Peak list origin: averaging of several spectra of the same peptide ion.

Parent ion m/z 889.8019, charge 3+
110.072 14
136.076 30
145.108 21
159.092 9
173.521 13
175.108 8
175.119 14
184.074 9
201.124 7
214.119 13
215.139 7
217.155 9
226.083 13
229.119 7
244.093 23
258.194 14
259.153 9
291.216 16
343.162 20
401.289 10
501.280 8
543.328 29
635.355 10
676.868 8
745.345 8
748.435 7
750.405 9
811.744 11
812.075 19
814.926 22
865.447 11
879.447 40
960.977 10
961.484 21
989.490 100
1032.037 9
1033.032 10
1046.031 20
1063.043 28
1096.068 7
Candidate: (+144.10)-IIGDPYK(+144.10)VQQAC(+57.02)EMVMDILR [90%]
Share of listed intensity explained: 38%
Order not fixed by the main ion series: I2-D4, P5-D17
Peak annotations: y1 at 175.119, y3 at 401.289, y16++ at 1063.043, b1 at 258.194, b4 at 543.328, y8-NH3 at 989.490, imm. Y at 136.076, intact tag at 145.108

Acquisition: The material is from Plasmodium falciparum. Precursor fragmentation: HCD.